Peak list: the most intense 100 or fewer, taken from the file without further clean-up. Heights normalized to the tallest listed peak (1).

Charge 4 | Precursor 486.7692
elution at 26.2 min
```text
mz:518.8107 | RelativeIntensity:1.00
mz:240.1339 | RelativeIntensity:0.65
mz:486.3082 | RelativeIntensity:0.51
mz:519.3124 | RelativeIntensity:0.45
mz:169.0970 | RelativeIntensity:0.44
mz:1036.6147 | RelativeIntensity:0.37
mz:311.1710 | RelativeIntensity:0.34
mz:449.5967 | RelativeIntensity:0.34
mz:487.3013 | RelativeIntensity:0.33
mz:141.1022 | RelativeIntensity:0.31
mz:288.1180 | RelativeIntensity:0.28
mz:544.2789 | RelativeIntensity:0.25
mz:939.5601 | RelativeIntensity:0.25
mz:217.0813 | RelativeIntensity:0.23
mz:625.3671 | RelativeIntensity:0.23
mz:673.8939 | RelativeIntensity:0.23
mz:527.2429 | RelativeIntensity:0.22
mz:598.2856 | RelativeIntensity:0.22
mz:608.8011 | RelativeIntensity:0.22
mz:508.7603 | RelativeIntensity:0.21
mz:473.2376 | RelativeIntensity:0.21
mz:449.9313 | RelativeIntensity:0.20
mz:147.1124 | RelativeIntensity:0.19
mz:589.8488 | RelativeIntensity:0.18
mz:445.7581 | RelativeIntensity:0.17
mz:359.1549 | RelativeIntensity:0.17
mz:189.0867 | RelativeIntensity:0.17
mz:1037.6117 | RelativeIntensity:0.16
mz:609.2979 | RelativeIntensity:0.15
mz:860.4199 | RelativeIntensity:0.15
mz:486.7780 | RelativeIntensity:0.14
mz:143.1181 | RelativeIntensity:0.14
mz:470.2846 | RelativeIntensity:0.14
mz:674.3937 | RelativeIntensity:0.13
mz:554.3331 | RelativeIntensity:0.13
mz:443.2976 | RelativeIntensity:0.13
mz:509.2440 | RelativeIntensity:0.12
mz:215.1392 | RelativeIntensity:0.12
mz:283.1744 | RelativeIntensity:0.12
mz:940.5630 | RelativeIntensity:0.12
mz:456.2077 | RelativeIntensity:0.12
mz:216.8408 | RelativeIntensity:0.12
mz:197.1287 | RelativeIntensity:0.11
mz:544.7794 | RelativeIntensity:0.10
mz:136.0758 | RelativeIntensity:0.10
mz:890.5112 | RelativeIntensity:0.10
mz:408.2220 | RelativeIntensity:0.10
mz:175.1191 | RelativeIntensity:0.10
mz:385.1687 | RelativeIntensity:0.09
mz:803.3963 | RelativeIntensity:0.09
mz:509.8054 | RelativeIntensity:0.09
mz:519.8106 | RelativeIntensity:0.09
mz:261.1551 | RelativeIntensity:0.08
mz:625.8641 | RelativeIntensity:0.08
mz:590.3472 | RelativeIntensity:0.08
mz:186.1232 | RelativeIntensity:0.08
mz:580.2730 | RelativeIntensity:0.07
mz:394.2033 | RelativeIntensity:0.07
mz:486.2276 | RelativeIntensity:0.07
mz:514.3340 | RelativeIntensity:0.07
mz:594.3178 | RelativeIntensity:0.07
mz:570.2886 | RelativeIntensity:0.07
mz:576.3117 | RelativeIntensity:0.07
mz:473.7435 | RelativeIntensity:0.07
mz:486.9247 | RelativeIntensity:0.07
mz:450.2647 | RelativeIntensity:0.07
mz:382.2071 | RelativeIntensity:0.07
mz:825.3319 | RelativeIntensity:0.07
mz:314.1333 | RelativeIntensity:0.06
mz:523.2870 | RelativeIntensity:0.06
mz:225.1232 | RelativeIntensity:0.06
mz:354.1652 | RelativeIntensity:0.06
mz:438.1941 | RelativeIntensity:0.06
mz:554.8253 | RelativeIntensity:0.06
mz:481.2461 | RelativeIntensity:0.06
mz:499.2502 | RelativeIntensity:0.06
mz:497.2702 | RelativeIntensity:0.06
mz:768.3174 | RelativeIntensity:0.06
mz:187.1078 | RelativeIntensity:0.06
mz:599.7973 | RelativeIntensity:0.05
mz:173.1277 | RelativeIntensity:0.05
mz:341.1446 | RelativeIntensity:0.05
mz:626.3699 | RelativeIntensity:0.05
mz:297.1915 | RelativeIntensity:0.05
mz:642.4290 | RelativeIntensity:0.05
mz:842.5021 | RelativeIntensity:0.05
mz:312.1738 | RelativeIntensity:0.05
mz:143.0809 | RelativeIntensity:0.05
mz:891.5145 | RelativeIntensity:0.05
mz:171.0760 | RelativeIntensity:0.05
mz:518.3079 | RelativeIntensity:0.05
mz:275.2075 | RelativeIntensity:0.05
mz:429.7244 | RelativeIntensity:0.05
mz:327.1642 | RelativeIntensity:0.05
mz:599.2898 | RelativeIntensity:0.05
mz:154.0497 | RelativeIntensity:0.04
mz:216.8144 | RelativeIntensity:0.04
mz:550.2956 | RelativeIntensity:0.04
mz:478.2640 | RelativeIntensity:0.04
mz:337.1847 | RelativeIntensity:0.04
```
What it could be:
1. SEAAPAAPAAAPPAEKAPAKK - 99%
Mods: none | Share of listed intensity explained: 62% | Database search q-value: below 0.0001 | Protein: Histone H1.2 (H1-2, P15864) | Species: Mus musculus | Neutral mass: 1943.048 Da
Peak labels: [(147.11, "y1+ +K"), (275.21, "y2+ +K"), (443.30, "y4+ +PA"), (514.33, "y5+ +A"), (642.43, "y6+ +K"), (842.50, "y8+ +AE"), (939.56, "y9+ +P"), (470.28, "y9++"), (1036.61, "y10+ +P"), (518.81, "y10++"), (554.33, "y11++ +A"), (589.85, "y12++ +A"), (625.37, "y13++ +A"), (673.89, "y14++ +P"), (449.60, "y14+++"), (217.08, "b2+ +SE"), (288.12, "b3+ +A"), (359.15, "b4+ +A"), (456.21, "b5+ +P"), (527.24, "b6+ +A"), (598.29, "b7+ +A"), (509.81, "y10-H2O++"), (341.14, "b4-H2O+"), (438.19, "b5-H2O+"), (580.27, "b7-H2O+"), (189.09, "a2+"), (499.25, "a6+"), (570.29, "a7+"), (141.10, "int AP-CO"), (143.08, "int AA"), (169.10, "int AP"), (240.13, "int AAP"), (297.19, "int KAP"), (311.17, "int AAPA"), (337.18, "int PAAP"), (408.22, "int PAAPA"), (497.27, "int PAEKA"), (523.29, "int PPAEK"), (312.17, "int AAPA iso1"), (449.93, "y14+++ iso1"), (450.26, "y14+++ iso2"), (519.31, "y10++ iso1"), (519.81, "y10++ iso2"), (590.35, "y12++ iso1"), (599.29, "b7+ iso1"), (625.86, "y13++ iso1"), (626.37, "y13++ iso2"), (674.39, "y14++ iso1"), (940.56, "y9+ iso1"), (1037.61, "y10+ iso1")]

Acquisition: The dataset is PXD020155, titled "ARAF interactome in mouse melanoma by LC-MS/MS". The material is from Mus musculus. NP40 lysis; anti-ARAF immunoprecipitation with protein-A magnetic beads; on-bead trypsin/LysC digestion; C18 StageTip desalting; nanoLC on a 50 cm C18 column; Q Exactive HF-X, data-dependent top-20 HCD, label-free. Enzyme used for proteolysis: trypsin. Acquisition: HCD on Q Exactive HF-X.